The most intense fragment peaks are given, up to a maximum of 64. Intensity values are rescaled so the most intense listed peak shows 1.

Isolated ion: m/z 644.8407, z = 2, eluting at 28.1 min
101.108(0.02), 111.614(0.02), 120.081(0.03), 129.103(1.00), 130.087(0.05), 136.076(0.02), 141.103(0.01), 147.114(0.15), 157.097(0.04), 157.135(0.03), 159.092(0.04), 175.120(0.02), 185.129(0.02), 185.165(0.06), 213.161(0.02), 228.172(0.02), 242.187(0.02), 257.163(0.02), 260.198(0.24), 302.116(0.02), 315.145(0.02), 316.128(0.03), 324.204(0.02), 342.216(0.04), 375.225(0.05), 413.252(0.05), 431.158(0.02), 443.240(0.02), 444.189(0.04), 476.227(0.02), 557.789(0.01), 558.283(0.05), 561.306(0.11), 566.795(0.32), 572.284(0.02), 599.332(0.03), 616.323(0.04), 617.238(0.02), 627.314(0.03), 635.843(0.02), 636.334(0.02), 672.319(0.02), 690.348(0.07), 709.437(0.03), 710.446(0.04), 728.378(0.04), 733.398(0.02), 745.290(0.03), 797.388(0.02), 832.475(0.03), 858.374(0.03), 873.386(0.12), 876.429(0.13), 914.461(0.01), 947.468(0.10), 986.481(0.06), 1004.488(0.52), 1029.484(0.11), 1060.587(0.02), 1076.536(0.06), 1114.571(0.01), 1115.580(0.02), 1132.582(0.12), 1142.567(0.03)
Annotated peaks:
147.11,y1+
260.20,y2+
375.23,y3+
561.31,y4+
690.35,y5+
876.43,y6+
947.47,y7+
1004.49,y8+
1132.58,y9+
566.80,y9++
616.32,y10++
157.10,b2+
342.22,b4+
413.25,b5+
599.33,b6+
728.38,b7+
914.46,b8+
1029.48,b9+
1142.57,b10+
130.09,y1-NH3+
242.19,y2-H2O+
986.48,y8-H2O+
1114.57,y9-H2O+
557.79,y9-H2O++
558.28,y9-NH3++
324.20,b4-H2O+
129.10,a2+
636.33,precursor-NH3++
228.17,int VK
257.16,int KGA
302.12,int WD
315.15,int GAW
316.13,int WE
431.16,int EWD
443.24,int KGAW
444.19,int GAWE
617.24,int WEWD
101.11,imm K
159.09,imm W
1115.58,y9-H2O+ isotope
Likeliest peptide: GVKGAWEWDLK (prob. 0.99)
Monoisotopic mass: 1287.6612 Da
Intensity explained: 84%
Cleavages seen: 10 of 10
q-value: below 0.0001
Protein: Phosphomethylpyrimidine synthase (SAMN02745219_03345, A0A1M6M783)
Protein positions: 361-371
Observed mass: 1287.667 Da
Order taken from the database: none

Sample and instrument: The sample was taken from Desulfofundulus sp. TPOSR. The study asks which enzymes a newly isolated thermophilic sulfate reducer uses to oxidise methanol, since its methyl transferase operon is incomplete. Cells were grown with sulfate and methanol, ethanol or lactate as electron donor, in medium with or without cobalt and vitamin B12, and whole-cell proteomes were compared by label-free quantification. Sample details: strain: TPOSR (DSM 110707); genome: GCF_011393055.1; material: cells; treatment: lactate (20 mM) as electron donor; time: mid-exponential phase. Digestion: trypsin. The fragmentation method was HCD, and the measurements were made on Orbitrap Exploris 480.